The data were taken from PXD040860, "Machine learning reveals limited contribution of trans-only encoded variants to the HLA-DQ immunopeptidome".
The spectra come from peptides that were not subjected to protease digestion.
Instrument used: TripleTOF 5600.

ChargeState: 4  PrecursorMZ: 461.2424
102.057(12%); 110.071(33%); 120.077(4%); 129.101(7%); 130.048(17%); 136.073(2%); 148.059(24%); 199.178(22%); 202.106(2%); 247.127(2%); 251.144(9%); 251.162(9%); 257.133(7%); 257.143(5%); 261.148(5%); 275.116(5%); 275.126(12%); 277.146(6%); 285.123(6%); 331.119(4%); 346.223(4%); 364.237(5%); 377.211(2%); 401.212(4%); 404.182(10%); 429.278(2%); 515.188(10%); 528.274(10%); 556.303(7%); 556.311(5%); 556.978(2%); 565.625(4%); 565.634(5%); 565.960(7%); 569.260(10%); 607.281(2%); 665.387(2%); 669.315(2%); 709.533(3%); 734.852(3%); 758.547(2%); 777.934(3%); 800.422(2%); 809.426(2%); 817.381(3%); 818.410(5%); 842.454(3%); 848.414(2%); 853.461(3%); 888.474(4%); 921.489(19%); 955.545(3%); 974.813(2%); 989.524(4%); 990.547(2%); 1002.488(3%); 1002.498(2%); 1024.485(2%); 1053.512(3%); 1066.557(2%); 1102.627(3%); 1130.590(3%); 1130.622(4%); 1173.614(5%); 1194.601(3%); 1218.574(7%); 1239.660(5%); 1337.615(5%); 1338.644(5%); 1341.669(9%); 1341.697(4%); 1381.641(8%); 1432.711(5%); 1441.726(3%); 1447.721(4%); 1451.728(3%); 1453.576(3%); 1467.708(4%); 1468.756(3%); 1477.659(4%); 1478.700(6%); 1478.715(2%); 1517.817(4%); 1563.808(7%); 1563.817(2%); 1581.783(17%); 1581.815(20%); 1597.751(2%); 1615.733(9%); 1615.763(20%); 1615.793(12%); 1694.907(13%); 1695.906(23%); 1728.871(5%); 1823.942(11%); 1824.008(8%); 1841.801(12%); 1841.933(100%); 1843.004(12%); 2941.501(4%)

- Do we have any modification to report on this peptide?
  Yes. To be listed: oxidation on M8.

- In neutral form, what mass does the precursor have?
  1840.940 Da [(m/z − 1.00728) × 4].

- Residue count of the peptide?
  The peptide has 14 residues.

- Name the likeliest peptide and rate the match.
  - IIHHFKTM[Oxidation]HRYTLE: confident

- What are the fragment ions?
  y1 (148.059), y2 (261.148), y6 (818.410), y9 (1194.601), y10 (1341.669), y11 (1478.715), y12 (1615.793), y13 (1728.871), b3 (364.237), b12 (1581.815), b13 (1694.907), b13+++ (565.634), y1-H2O (130.048), y8-CH4SO (1002.498), y12-H2O (1597.751), b3-H2O (346.223), b12-CH4SO (1517.817), b12-H2O (1563.808), a2 (199.178), immonium E (102.057), immonium H (110.071), immonium Y (136.073), b13 iso1 (1695.906)

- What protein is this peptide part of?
  Tumor necrosis factor alpha-induced protein 3 (TNFAIP3, P21580), residues 36 to 49.

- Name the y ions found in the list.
  y1, y2, y6, y9, y10, y11, y12 and y13.

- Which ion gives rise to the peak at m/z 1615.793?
  At m/z 1615.793: y12, corresponding to the last 12 residues (HHFKTMHRYTLE), charge 1+.

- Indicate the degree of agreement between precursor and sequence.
  Against the calculated m/z of 461.2424, the error is -0.1 ppm.